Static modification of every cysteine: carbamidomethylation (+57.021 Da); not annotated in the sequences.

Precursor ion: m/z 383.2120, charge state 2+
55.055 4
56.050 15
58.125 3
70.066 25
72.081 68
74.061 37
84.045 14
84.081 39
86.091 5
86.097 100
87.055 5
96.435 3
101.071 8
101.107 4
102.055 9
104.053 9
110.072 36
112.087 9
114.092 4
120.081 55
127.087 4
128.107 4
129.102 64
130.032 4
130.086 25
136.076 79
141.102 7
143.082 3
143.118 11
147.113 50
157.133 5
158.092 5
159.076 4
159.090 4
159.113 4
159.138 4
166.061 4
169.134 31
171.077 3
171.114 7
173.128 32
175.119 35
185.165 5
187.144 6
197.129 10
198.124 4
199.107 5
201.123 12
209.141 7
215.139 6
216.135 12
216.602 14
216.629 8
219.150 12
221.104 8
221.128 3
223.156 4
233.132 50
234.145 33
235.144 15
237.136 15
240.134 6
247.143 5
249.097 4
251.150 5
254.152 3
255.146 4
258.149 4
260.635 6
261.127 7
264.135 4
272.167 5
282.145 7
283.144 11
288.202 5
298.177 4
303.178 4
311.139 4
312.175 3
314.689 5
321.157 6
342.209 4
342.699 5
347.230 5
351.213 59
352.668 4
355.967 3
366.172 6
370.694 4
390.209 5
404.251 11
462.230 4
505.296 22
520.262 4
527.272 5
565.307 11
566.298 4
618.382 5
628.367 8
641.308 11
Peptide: M[+15.9949]ITGLSK - very high, 99%
Formula: C32H60N8O11S
Calculated monoisotopic mass: 764.4102 Da
Mass error: -1.0 ppm
Protein match: DNA replication licensing factor MCM2 (Mcm2, P97310)
Species: Mus musculus
Neutral mass: 764.409 Da
Labelled peaks: immonium T = 74.06, immonium K-NH3 = 84.08, immonium L/I = 86.10, immonium K = 101.11, immonium M = 104.05, y1-H2O = 129.10, y1-NH3 = 130.09, y1 = 147.11, b2-CH4SO = 197.13, y2-H2O = 216.14, a2 = 233.13, y2 = 234.15, b2 = 261.13, b3-CH4SO = 298.18, y3 = 347.23, parent-CH4SO^2 = 351.21, y4 = 404.25, y5 = 505.30, y6 = 618.38

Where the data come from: organism=Mus musculus. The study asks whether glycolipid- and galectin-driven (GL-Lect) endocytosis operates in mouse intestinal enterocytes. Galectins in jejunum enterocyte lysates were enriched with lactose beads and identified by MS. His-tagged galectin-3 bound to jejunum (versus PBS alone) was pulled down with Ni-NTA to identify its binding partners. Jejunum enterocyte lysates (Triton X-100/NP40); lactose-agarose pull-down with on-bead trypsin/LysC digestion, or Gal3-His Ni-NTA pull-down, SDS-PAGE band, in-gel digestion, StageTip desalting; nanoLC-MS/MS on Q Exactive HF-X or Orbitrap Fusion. Recorded for this sample: strain: C57BL/6; material: jejunum enterocytes. The proteins were cleaved with trypsin. Spectra were acquired by HCD fragmentation.